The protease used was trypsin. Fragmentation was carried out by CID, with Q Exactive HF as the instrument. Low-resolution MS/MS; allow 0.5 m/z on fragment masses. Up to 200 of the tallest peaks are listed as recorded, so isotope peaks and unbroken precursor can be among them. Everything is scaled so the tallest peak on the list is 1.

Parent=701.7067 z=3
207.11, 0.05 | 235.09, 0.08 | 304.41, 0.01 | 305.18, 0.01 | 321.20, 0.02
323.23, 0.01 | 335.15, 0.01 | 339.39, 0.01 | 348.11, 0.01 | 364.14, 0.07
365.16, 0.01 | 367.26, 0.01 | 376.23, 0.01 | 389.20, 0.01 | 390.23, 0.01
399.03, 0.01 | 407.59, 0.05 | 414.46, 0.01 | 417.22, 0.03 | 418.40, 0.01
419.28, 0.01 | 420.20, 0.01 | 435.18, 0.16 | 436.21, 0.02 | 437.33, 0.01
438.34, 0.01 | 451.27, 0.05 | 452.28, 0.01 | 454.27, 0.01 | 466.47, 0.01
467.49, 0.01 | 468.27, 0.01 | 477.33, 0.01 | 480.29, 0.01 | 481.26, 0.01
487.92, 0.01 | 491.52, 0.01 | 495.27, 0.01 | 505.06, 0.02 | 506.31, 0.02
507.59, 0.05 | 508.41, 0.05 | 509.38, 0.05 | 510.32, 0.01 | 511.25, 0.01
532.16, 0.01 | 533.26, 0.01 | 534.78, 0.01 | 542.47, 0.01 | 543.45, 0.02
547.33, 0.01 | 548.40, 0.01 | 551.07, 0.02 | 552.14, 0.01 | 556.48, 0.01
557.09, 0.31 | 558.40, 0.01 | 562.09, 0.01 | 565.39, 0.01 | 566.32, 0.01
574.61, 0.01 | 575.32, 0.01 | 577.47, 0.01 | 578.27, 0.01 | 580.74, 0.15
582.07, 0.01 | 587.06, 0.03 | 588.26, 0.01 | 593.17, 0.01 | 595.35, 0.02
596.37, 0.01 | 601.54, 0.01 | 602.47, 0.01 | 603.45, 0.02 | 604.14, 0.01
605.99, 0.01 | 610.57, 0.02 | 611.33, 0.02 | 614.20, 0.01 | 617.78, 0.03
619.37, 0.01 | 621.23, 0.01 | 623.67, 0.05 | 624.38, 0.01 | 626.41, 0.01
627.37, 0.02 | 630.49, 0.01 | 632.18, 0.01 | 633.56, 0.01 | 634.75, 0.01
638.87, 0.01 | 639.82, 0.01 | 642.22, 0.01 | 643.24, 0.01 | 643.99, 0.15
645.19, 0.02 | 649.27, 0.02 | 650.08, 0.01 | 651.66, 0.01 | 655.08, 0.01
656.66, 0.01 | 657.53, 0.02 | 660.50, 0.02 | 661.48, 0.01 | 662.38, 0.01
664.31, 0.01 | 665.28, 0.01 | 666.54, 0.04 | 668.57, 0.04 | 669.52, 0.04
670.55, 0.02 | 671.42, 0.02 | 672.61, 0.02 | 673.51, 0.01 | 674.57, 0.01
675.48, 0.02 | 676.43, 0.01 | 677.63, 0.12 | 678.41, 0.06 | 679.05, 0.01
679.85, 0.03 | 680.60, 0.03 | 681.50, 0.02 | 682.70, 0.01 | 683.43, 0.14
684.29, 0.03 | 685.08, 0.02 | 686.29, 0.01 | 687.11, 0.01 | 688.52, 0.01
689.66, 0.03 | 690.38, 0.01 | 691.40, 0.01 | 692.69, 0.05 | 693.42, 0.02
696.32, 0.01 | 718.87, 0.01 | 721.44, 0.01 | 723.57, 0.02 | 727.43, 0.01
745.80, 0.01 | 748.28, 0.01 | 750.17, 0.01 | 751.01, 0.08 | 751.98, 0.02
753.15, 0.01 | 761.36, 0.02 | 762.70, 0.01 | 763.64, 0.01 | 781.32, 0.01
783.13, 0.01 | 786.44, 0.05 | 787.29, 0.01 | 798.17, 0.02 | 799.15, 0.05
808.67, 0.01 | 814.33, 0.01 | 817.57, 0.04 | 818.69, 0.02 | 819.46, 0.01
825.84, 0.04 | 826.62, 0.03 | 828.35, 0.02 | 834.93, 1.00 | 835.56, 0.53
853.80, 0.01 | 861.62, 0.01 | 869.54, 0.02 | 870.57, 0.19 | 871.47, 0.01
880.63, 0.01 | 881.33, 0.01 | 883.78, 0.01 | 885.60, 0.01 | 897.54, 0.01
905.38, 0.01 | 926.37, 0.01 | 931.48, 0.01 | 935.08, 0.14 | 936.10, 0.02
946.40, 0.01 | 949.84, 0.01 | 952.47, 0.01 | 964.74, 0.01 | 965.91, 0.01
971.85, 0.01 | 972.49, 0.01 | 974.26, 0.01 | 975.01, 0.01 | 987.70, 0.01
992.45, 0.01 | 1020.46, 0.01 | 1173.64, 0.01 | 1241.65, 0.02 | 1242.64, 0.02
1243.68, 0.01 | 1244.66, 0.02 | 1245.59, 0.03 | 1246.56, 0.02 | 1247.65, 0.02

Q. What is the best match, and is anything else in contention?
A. SFEAPATINSASLHPEK[+304.2071]
Probability correct: 99%

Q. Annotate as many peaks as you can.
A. 451.27 -> y_1 | 587.06 -> y_8 2+ | 643.99 -> y_9 2+ | 751.01 -> y_11 2+ | 786.44 -> y_12 2+ | 834.93 -> y_13 2+ | 557.09 -> y_13 3+ | 870.57 -> y_14 2+ | 580.74 -> y_14 3+ | 935.08 -> y_15 2+ | 235.09 -> b_2 | 364.14 -> b_3 | 435.18 -> b_4 | 417.22 -> b_4-H2O | 207.11 -> a_2 | 365.16 -> b_3 M+1 | 436.21 -> b_4 M+1 | 452.28 -> y_1 M+1

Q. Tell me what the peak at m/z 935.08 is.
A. It is y_15 2+ at m/z 935.08: the last 15 residues (EAPATINSASLHPEK), charge 2+.

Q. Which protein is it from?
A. Serine-threonine kinase receptor-associated protein (STRAP, Q9Y3F4), residues 219 to 235.

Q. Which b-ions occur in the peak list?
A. b2, b3 and b4.